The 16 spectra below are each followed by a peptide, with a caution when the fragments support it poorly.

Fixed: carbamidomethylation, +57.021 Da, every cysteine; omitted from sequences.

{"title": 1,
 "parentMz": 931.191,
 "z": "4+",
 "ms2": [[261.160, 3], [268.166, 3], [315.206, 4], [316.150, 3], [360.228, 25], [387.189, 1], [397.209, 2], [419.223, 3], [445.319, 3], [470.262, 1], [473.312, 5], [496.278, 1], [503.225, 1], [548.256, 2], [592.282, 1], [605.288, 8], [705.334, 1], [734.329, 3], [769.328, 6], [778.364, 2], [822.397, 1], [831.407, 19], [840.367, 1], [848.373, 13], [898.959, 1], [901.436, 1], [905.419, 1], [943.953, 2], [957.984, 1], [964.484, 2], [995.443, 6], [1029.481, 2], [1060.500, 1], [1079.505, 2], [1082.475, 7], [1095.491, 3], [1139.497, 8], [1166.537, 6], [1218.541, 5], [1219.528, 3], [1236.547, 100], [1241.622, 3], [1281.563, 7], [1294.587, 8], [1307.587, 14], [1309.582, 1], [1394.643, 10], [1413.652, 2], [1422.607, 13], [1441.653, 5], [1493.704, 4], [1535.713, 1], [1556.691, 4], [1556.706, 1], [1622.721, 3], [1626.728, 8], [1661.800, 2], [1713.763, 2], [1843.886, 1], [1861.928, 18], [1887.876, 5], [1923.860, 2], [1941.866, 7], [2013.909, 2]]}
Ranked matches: {"VIFLPATNHTM[Oxidation]PTQAQFN[Deamidated]ASLDAPGSFNEGEGSGAK": "40%", "VIFLPATN[Deamidated]HTM[Oxidation]PTQAQFNASLDAPGSFNEGEGSGAK": "20%", "VIFLPATNHTM[Oxidation]PTQ[Deamidated]AQFNASLDAPGSFNEGEGSGAK": "10%", "VIFLPATNHTM[Oxidation]PTQAQ[Deamidated]FNASLDAPGSFNEGEGSGAK": "10%"}
Annotation, taking the likeliest candidate: internal-IF = 261.160, internal-SLD = 316.150, b3 = 360.228, internal-N[Deamidated]ASL = 387.189, internal-LDAP = 397.209, y5 = 419.223, a4 = 445.319, b4 = 473.312, internal-PGSFN = 503.225, y7 = 605.288, y8 = 734.329, y9 = 848.373, y10 = 995.443, y11 = 1082.475, y12 = 1139.497, y13-H2O = 1218.541, y13-NH3 = 1219.528, y13 = 1236.547, b11 = 1241.622, y14 = 1307.587, y15 = 1422.607, y17 = 1622.721

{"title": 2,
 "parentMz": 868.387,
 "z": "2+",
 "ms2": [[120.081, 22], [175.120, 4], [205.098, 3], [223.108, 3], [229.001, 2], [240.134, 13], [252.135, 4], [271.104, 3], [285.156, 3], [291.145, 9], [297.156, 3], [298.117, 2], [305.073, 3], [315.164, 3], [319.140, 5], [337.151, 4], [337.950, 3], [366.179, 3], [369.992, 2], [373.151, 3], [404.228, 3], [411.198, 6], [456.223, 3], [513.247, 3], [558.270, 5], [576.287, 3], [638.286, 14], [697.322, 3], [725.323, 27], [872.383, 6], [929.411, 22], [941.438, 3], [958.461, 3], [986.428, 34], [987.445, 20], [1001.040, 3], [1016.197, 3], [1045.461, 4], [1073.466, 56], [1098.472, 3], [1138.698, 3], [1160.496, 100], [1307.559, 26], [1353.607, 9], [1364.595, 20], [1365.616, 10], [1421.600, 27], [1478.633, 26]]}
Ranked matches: {"GSLGGGFSSGGFSGGS[Formyl]FSR": "45%", "GSLGGGFSSGGFSGGSFS[Formyl]R": "45%"}
Annotation, taking the likeliest candidate: imm F = 120.081, y1 = 175.120, internal-GF = 205.098, b3-H2O = 240.134, internal-LGGG = 285.156, b4-H2O = 297.156, b4 = 315.164, internal-GGGF = 319.140, b6-H2O = 411.198, b7-H2O = 558.270, b7 = 576.287, y6 = 638.286, y7 = 725.323, y8 = 872.383, y9 = 929.411, y10 = 986.428, y11 = 1073.466, b13 = 1098.472, y12 = 1160.496, y13 = 1307.559, y14 = 1364.595, y15 = 1421.600, y16 = 1478.633

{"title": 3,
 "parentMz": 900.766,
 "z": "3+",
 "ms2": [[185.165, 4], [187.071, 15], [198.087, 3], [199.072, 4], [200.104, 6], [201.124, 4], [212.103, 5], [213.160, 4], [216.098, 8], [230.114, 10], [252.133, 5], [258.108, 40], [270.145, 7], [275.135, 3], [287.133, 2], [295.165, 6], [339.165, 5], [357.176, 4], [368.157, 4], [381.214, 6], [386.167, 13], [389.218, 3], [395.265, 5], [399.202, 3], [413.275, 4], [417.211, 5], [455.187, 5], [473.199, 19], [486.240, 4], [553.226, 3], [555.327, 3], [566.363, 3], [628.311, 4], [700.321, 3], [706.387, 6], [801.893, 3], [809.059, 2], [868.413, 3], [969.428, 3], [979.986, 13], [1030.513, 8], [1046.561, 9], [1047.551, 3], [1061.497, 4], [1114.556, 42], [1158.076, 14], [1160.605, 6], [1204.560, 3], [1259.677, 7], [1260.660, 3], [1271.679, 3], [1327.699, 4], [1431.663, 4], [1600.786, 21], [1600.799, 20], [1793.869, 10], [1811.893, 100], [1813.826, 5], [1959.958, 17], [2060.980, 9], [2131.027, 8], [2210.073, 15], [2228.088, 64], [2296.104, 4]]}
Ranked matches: {"[Formyl]-SAAQSPATFPNPEDVNPSRPLDAYK": "70%", "S[Formyl]AAQSPATFPNPEDVNPSRPLDAYK": "15%"}
Annotation, taking the likeliest candidate: b2 = 187.071, internal-QS-H2O = 198.087, internal-AQ = 200.104, internal-PN = 212.103, internal-QS = 216.098, a3 = 230.114, internal-PAT-H2O = 252.133, b3 = 258.108, internal-PAT = 270.145, internal-AQS = 287.133, internal-SPAT = 357.176, b4-H2O = 368.157, y3 = 381.214, b4 = 386.167, internal-PATF = 417.211, b5-H2O = 455.187, b5 = 473.199, b6-NH3 = 553.226, internal-PATFPN = 628.311, b10-NH3 = 969.428, y17(2+) = 979.986, y18(2+) = 1030.513, y9 = 1046.561, y20(2+) = 1114.556, y21(2+) = 1158.076, y10 = 1160.605, y11 = 1259.677, y14 = 1600.799, y16-H2O = 1793.869, y16 = 1811.893, y19 = 2131.027, y20-H2O = 2210.073, y20 = 2228.088

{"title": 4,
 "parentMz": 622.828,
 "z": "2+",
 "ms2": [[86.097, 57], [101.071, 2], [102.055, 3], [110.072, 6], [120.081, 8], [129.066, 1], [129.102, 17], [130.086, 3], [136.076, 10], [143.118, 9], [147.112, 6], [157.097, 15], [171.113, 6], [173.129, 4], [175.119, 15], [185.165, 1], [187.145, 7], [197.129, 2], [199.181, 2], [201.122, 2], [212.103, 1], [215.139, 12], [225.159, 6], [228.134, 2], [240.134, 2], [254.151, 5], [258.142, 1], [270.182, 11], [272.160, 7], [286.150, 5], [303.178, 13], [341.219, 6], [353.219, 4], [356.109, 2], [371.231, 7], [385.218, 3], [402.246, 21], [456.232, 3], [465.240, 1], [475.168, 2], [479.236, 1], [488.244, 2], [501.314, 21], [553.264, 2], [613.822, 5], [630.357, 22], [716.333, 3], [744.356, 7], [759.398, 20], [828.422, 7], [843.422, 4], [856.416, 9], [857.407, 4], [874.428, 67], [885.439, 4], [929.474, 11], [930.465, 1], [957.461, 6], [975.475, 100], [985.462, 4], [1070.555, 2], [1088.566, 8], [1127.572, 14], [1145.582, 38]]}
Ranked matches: {"VGLTS[Formyl]EEVVQR": "90%"}
Matched intensity: 83%
Annotation: imm L/I = 86.097, imm Q = 101.071, imm E = 102.055, a2 = 129.102, internal-GL-CO = 143.118, b2 = 157.097, internal-GL = 171.113, y1 = 175.119, internal-LT-CO = 187.145, internal-LT-H2O = 197.129, internal-LT = 215.139, internal-VQ = 228.134, internal-GLT-H2O = 254.151, b3 = 270.182, internal-GLT = 272.160, y2-NH3 = 286.150, y2 = 303.178, b4-H2O = 353.219, b4 = 371.231, y3-NH3 = 385.218, y3 = 402.246, internal-TS[Formyl]EE = 475.168, y8-H2O(2+) = 479.236, y8(2+) = 488.244, y4 = 501.314, p-H2O(2+) = 613.822, y5 = 630.357, y6 = 759.398, y7-H2O = 856.416, y7-NH3 = 857.407, y7 = 874.428, y8-H2O = 957.461, y8 = 975.475, y9 = 1088.566, y10-H2O = 1127.572, y10 = 1145.582

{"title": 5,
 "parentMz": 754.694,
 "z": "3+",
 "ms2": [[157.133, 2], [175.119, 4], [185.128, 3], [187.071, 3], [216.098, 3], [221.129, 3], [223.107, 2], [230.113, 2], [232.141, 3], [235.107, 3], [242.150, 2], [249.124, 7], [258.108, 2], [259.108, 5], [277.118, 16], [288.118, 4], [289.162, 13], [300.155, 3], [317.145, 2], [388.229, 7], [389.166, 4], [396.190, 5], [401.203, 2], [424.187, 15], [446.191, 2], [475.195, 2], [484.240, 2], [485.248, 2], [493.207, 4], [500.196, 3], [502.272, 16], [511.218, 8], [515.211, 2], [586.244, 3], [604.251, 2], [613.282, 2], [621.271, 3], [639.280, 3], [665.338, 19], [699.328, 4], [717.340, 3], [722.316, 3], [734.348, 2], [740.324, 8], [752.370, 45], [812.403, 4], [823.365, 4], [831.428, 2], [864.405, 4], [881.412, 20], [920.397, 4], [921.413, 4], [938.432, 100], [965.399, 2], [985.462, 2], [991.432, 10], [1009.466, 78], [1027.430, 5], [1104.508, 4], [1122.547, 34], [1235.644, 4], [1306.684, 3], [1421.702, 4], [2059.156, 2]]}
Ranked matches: {"[Formyl]-TFFSQTTDALLAGESYNVGGR": "80%", "T[Formyl]FFSQTTDALLAGESYNVGGR": "5%"}
Annotation, taking the likeliest candidate: internal-AL-CO = 157.133, y1 = 175.119, internal-AL = 185.128, internal-DA = 187.071, internal-SQ = 216.098, internal-QT = 230.113, y2 = 232.141, internal-FS = 235.107, internal-LAG = 242.150, a2 = 249.124, internal-AGE = 258.108, b2-H2O = 259.108, b2 = 277.118, internal-TDA = 288.118, y3 = 289.162, internal-DAL = 300.155, internal-SQT = 317.145, y4 = 388.229, internal-TTDA = 389.166, a3 = 396.190, internal-TDAL = 401.203, b3 = 424.187, internal-QTTD = 446.191, y5-NH3 = 485.248, b4-H2O = 493.207, y5 = 502.272, b4 = 511.218, b5-H2O = 621.271, b5 = 639.280, y6 = 665.338, b6-H2O = 722.316, y7-H2O = 734.348, b6 = 740.324, y7 = 752.370, y16(2+) = 812.403, b7-H2O = 823.365, y8 = 881.412, y9-NH3 = 921.413, y9 = 938.432, y10 = 1009.466, b9 = 1027.430, y11 = 1122.547, y12 = 1235.644, y13 = 1306.684, y14 = 1421.702

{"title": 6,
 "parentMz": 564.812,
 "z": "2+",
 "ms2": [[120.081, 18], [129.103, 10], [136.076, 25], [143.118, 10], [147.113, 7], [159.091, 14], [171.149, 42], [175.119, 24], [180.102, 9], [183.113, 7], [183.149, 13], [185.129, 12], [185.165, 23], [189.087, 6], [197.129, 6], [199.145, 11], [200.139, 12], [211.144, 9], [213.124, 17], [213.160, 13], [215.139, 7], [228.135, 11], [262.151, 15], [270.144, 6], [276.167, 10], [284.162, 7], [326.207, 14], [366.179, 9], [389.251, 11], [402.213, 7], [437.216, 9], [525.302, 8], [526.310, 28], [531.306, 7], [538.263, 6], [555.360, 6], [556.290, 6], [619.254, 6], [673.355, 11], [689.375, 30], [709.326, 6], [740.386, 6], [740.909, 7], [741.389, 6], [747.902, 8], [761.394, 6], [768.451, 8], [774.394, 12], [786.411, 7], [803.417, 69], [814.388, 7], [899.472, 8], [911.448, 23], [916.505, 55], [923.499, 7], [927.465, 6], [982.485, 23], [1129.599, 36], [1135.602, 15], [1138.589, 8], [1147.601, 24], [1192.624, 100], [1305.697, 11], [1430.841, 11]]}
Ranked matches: {"[Formyl]-AILNYHLTR": "80%"}
Annotation: imm Y = 136.076, y1 = 175.119, a2 = 185.129, b2 = 213.124, y2 = 276.167, b3 = 326.207, y3 = 389.251, y6(2+) = 402.213, y4 = 526.310, y5 = 689.375, y6 = 803.417, y7-NH3 = 899.472, y7 = 916.505

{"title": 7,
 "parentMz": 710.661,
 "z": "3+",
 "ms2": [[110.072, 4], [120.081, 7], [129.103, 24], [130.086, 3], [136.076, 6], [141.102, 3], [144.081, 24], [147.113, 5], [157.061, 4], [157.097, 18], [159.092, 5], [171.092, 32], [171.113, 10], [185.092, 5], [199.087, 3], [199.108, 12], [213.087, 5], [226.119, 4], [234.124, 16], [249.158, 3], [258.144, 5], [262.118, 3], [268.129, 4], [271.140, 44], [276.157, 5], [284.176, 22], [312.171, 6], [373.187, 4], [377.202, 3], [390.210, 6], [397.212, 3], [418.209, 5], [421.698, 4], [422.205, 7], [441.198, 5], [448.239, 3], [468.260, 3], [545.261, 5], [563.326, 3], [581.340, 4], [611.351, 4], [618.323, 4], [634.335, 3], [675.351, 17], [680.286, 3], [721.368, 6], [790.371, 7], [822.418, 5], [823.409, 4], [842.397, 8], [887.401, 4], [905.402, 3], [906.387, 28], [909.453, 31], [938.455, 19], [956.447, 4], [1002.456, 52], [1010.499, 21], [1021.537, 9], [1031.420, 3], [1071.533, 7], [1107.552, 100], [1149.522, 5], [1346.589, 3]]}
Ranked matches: {"SDPGANKLPDIDPEAM[Oxidation]EGEK via the M+1 peak": "60%"}
Annotation: y1-H2O = 129.103, y1-NH3 = 130.086, y1 = 147.113, y2-H2O = 258.144, y2 = 276.157, y6 = 680.286, y15-H2O(2+) = 842.397, y8 = 906.387, y12 = 1346.589

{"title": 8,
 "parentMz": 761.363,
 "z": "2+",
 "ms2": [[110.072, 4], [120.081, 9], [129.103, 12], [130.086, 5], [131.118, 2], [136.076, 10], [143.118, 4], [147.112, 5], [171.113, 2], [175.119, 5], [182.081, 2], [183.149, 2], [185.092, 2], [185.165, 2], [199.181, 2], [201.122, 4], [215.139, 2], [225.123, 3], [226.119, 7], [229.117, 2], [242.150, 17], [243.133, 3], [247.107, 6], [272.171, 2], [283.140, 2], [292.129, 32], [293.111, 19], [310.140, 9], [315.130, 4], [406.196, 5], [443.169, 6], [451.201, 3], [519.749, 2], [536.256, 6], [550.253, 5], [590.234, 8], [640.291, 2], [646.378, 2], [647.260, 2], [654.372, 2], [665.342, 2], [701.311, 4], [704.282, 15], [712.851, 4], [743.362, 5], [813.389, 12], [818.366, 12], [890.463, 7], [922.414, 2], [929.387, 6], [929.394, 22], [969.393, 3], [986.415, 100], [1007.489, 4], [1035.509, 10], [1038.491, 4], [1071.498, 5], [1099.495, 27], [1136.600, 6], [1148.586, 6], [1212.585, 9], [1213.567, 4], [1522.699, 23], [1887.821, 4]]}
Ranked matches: {"M[Oxidation]SHAFGGPQGLLQY": "98%"}
Matched intensity: 64%
Annotation: imm H = 110.072, imm F = 120.081, imm Y = 136.076, internal-GL-CO = 143.118, internal-GL = 171.113, y1 = 182.081, internal-PQ = 226.119, internal-LQ = 242.150, internal-GPQ = 283.140, y2-H2O = 292.129, y2-NH3 = 293.111, y2 = 310.140, y3-NH3 = 406.196, b4 = 443.169, b11(2+) = 550.253, b5 = 590.234, b6 = 647.260, b7 = 704.282, b10-CH4SO = 922.414, b9 = 929.394, b10-NH3 = 969.393, b10 = 986.415, a11 = 1071.498, b11 = 1099.495, b12-CH4SO = 1148.586, b12 = 1212.585

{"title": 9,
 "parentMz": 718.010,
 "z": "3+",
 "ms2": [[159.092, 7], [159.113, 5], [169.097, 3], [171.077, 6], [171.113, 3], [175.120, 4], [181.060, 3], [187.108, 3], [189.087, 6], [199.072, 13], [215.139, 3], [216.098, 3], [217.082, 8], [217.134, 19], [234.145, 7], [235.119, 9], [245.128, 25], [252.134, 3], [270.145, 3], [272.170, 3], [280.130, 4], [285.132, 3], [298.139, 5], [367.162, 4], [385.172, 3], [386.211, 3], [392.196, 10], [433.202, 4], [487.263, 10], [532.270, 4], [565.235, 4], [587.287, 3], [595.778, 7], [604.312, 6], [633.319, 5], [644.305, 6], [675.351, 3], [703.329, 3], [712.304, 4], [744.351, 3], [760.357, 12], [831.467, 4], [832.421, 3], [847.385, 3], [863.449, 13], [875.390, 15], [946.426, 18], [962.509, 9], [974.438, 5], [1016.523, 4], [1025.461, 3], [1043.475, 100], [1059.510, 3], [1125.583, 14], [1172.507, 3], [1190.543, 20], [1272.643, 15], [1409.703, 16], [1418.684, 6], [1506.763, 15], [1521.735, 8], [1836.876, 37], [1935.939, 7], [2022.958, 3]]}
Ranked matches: {"ESVSENPHFYVS[Formyl]TNLSVSK": "35%", "ESVSENPHFYVSTNLS[Formyl]VSK": "35%", "ESVSENPHFYVST[Formyl]NLSVSK": "15%"}
Annotation, taking the likeliest candidate: a2 = 189.087, b2-H2O = 199.072, b2 = 217.082, y2 = 234.145, b3-H2O = 298.139, b4-H2O = 385.172, y8 = 863.449, y9 = 962.509, y10 = 1125.583, b10-H2O = 1172.507, y11 = 1272.643, y12 = 1409.703, y13 = 1506.763, y16 = 1836.876, y17 = 1935.939, y18 = 2022.958

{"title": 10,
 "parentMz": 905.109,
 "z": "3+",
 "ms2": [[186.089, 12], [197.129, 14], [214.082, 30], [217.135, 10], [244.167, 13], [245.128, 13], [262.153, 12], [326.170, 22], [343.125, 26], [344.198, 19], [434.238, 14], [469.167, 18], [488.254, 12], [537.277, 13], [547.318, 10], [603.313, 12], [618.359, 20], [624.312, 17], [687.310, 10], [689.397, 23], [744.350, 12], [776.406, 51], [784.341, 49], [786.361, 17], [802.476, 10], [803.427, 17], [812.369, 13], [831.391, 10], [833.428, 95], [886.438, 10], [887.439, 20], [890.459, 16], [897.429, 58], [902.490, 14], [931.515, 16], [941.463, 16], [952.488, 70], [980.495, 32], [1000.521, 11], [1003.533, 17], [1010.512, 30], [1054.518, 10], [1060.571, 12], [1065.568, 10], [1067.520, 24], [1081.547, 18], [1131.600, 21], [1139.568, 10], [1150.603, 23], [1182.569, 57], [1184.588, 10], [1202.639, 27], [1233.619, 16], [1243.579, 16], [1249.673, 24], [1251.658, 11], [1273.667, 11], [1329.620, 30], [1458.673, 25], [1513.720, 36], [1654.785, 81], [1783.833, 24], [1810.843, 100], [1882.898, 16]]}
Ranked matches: {"SWGQAADLVAN[Deamidated]GFGGVTALLCSGAFSR": "65%", "SWGQAADLVANGFGGVTALLCSGAFSR via the M+1 peak": "20%", "SWGQ[Deamidated]AADLVANGFGGVTALLCSGAFSR": "5%"}
Annotation, taking the likeliest candidate: y2-NH3 = 245.128, y2 = 262.153, y5 = 537.277, y6 = 624.312, y7 = 784.341, b8-NH3 = 812.369, y8 = 897.429, y9 = 1010.512, y10 = 1081.547, b16-H2O = 1513.720

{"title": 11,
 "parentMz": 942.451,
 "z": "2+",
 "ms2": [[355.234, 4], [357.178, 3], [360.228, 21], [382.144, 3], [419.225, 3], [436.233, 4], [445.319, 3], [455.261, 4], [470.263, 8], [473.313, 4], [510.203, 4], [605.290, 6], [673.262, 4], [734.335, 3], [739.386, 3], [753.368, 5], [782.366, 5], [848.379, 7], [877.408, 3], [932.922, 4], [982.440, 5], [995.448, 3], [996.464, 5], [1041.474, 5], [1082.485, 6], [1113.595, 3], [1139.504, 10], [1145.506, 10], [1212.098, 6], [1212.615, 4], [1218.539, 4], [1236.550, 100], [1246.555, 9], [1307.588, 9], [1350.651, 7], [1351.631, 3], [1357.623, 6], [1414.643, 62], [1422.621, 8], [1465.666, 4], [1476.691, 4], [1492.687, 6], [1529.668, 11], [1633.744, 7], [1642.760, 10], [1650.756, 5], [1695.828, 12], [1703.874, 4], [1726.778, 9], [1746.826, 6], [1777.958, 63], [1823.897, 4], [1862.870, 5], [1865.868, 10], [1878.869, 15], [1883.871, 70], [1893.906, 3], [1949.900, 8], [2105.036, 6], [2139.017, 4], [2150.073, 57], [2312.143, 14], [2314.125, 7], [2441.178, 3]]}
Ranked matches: {"IQLDPATYNN[Deamidated]GM[Oxidation]IGGFR": "80%", "IQLDPATYN[Deamidated]NGM[Oxidation]IGGFR": "15%"}
Annotation, taking the likeliest candidate: b3 = 355.234, y4 = 436.233, b4 = 470.263, y7 = 753.368, y16-NH3(2+) = 877.408, y9 = 982.440, y10 = 1145.506, y11 = 1246.555, y13-CH4SO = 1350.651, y13 = 1414.643, y14-CH4SO = 1465.666, y14 = 1529.668, y15 = 1642.760

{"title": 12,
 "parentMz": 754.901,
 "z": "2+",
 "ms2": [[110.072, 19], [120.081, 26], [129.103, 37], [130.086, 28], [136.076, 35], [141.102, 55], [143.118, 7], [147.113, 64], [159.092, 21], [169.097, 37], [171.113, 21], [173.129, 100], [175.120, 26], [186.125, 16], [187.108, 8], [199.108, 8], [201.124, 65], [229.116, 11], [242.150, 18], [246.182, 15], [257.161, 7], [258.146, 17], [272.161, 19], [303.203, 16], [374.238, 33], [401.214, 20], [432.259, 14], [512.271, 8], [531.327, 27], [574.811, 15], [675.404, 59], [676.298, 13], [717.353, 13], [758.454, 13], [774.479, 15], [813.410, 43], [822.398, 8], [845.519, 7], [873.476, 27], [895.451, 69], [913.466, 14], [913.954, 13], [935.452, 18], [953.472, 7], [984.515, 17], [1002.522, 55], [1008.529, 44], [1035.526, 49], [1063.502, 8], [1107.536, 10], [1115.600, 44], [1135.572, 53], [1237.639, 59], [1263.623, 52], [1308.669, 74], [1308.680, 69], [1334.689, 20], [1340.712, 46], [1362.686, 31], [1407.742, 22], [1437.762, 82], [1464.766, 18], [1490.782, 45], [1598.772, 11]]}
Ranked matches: {"TVATQLGEALEAGVK and a sodium ion in place of a proton (+21.982 Da), position not fixed by the fragments": "90%"}
Annotation: y1-H2O = 129.103, y1-NH3 = 130.086, y1 = 147.113, a2 = 173.129, b2 = 201.124, y2 = 246.182, b3 = 272.161, y3 = 303.203, y4 = 374.238, b8 = 822.398, y9 = 895.451, y10 = 1008.529, b11 = 1135.572, y12 = 1237.639, b13 = 1263.623, y13 = 1308.680, a14 = 1334.689, b14 = 1362.686, y14 = 1407.742

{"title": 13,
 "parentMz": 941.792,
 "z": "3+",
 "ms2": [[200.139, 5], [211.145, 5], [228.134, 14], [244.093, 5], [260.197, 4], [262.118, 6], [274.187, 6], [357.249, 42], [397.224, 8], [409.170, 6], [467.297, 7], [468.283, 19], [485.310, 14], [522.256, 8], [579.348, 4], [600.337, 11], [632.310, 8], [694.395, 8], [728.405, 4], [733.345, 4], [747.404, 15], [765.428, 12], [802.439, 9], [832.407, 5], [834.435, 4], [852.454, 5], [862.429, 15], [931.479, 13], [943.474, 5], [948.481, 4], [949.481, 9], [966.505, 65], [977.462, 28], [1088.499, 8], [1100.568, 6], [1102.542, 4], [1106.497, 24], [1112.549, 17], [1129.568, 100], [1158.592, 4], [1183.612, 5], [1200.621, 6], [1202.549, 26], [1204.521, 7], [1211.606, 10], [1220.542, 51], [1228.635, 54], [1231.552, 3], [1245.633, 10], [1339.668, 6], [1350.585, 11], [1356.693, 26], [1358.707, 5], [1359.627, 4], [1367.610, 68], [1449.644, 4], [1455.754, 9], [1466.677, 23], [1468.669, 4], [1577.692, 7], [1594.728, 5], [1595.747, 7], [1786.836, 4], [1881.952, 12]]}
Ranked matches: {"WPLPSLASNYVQVFNEDDFDQPLK via the M+1 peak": "98%"}
Matched intensity: 79%
Annotation: internal-VQ-CO = 200.139, internal-PL = 211.145, internal-VQ = 228.134, internal-NE = 244.093, y2 = 260.197, internal-FN = 262.118, y3 = 357.249, b3 = 397.224, y4-H2O = 467.297, y4-NH3 = 468.283, y4 = 485.310, internal-PLPSLA = 579.348, y5 = 600.337, b6 = 694.395, y6 = 747.404, b7 = 765.428, b8 = 852.454, y7 = 862.429, b9-NH3 = 949.481, b9 = 966.505, y8 = 977.462, y9-H2O = 1088.499, y9 = 1106.497, b10-NH3 = 1112.549, b10 = 1129.568, b11-NH3 = 1211.606, y10 = 1220.542, b11 = 1228.635, b12-NH3 = 1339.668, y11-NH3 = 1350.585, b12 = 1356.693, y11 = 1367.610, y12-NH3 = 1449.644, b13 = 1455.754, y12 = 1466.677, y13 = 1594.728

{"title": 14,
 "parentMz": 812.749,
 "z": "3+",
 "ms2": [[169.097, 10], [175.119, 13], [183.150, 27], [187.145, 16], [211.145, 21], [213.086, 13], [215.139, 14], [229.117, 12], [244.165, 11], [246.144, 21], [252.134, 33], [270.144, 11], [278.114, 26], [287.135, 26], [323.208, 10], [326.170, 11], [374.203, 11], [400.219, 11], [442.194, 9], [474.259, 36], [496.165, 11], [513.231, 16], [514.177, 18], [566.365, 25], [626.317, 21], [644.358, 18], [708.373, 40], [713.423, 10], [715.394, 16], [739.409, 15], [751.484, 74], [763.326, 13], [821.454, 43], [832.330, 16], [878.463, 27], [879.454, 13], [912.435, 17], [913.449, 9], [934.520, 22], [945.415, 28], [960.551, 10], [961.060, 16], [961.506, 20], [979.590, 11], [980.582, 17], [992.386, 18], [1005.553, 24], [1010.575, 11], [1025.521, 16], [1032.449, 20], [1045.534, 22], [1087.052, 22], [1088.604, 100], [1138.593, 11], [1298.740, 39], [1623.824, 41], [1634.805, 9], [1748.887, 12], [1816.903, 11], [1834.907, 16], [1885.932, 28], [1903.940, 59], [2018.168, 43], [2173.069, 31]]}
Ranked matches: {"HGFM[Oxidation]DEVISPDLAALIYEQIR via the M+3 peak": "80%"}
Annotation: y1 = 175.119, y11-NH3(2+) = 644.358, y5 = 708.373, y6 = 821.454, b7 = 832.330, b8 = 945.415, b9 = 1032.449

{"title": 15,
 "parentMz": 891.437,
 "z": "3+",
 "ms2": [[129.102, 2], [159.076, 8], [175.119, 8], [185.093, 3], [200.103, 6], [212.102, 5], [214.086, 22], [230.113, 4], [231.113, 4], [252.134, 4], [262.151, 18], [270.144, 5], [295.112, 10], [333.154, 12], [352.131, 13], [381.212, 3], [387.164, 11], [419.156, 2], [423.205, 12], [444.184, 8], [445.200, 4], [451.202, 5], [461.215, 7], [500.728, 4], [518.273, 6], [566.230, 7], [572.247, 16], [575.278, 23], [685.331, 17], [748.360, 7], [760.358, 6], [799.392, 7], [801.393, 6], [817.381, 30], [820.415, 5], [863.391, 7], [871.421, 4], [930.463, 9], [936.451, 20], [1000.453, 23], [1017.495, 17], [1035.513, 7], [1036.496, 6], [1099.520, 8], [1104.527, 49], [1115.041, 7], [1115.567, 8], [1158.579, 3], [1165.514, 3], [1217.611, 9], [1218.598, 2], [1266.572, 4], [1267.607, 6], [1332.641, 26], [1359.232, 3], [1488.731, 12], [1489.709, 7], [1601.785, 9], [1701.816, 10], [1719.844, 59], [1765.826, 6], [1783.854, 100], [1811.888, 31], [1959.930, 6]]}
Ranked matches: {"TRDMLDRFM[Oxidation]GVDISSIGGQPTDSR via the M+2 peak": "65%", "TRDM[Oxidation]LDRFMGVDISSIGGQPTDSR via the M+2 peak": "25%"}
Annotation, taking the likeliest candidate: y1 = 175.119, y2 = 262.151, internal-FM[Oxidation]G = 352.131, internal-M[Oxidation]GVD = 419.156, internal-FM[Oxidation]GV = 451.202, y5 = 575.278, y6-H2O = 685.331, y7 = 760.358, y8 = 817.381, y9 = 930.463, y10 = 1017.495, b8 = 1035.513, y11 = 1104.527, b9-NH3 = 1165.514, y12 = 1217.611, y13 = 1332.641, y15 = 1488.731

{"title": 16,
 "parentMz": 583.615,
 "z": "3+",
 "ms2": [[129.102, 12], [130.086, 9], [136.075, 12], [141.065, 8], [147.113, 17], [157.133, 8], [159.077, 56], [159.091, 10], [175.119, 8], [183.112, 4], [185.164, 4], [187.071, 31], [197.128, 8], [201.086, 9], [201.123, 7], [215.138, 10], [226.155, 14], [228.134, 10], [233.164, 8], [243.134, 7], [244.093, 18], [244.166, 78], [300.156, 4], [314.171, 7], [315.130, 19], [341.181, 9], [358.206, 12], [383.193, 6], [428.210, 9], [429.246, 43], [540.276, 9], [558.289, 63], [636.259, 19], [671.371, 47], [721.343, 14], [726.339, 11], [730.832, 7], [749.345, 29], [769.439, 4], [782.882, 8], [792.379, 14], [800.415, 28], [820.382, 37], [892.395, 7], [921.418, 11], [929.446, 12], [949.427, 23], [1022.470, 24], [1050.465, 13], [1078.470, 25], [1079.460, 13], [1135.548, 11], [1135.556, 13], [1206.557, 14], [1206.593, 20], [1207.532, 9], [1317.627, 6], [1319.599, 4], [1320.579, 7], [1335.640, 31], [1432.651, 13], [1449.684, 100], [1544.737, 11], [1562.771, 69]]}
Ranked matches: {"DALNEALAEELEANPK, carrying a sodium ion in place of a proton (+21.982 Da) at an undetermined site": "90%"}
Annotation: y1-H2O = 129.102, y1-NH3 = 130.086, y1 = 147.113, a2 = 159.077, b2 = 187.071, internal-AE = 201.086, internal-EL-CO = 215.138, y2-H2O = 226.155, internal-LN = 228.134, internal-EL = 243.134, y2 = 244.166, b3 = 300.156, internal-LAE = 314.171, internal-EAN = 315.130, y3-NH3 = 341.181, y3 = 358.206, y4 = 429.246, y5-H2O = 540.276, y5 = 558.289, b6 = 636.259, y6 = 671.371, b7 = 749.345, y7 = 800.415, b8 = 820.382, b9 = 949.427, a10 = 1050.465, b10 = 1078.470, y12-H2O = 1317.627, y12 = 1335.640, y13-NH3 = 1432.651, y13 = 1449.684, y14 = 1562.771

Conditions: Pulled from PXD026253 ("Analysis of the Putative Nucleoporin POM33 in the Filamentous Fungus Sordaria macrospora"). Taxonomy: Sordaria macrospora. Digested with trypsin. Spectra from Q Exactive HF. Processing: isotope clusters collapsed and converted to charge 1; other peaks left as measured.